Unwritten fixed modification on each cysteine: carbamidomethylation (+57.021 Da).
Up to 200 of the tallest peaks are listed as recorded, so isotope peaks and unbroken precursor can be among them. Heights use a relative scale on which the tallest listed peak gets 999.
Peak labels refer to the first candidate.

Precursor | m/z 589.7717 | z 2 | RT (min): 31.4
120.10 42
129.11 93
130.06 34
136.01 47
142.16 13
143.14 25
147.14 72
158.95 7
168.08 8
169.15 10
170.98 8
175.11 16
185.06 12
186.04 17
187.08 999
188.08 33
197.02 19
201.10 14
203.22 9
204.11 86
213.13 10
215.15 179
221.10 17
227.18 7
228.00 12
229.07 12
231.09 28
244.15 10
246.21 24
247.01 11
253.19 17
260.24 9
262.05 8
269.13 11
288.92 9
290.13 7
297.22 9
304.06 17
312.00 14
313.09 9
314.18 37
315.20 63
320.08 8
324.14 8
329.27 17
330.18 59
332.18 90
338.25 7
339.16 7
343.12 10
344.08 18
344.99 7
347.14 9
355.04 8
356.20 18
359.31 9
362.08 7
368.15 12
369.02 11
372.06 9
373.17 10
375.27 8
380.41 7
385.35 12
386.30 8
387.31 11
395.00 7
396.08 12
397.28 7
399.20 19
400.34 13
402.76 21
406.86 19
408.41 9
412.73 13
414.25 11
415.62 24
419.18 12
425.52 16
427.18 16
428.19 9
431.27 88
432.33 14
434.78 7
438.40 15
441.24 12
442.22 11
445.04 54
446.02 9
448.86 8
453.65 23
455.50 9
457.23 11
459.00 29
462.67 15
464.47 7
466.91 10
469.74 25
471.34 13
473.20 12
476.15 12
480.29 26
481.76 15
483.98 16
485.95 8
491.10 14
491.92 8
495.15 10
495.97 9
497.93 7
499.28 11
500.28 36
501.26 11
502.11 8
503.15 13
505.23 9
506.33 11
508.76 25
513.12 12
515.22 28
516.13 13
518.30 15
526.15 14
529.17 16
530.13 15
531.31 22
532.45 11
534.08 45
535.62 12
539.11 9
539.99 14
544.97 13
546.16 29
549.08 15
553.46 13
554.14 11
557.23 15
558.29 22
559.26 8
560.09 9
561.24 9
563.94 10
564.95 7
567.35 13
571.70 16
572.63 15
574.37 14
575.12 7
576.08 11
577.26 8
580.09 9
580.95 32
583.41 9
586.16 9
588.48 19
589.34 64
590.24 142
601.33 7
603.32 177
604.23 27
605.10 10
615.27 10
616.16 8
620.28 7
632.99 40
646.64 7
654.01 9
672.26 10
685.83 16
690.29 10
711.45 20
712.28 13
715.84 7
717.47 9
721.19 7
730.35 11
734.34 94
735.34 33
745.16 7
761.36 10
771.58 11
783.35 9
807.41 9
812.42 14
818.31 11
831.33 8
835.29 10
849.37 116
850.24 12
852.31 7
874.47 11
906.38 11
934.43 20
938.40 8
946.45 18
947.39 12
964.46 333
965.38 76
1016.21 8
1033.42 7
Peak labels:
147.14: y1
204.11: y2
332.18: y3
431.27: y4
603.32: y6
734.34: y7
849.37: y8
964.46: y9
215.15: b2
330.18: b3
445.04: b4
129.11: y1-18
314.18: y3-18
315.20: y3-17
558.29: b5-18
187.08: a2
580.95: precursor-18^2+
432.33: y4 isotope
446.02: b4 isotope
559.26: b5-18 isotope
604.23: y6 isotope
735.34: y7 isotope
850.24: y8 isotope
965.38: y9 isotope
Likeliest peptide: TLDDMGDVQGK
Match probability: 0.99
Chemical formula: C47H79N13O20S
Calculated mass: 1177.5285 Da
Precursor mass error: +0.3 ppm

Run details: The study's record names Rhizobium sp. Leaf68 and Sphingomonas sp. Leaf257. Digestion: trypsin. Spectra were acquired by HCD fragmentation; the instrument was Orbitrap Fusion. The fragment scans are low resolution (about ±0.5 m/z).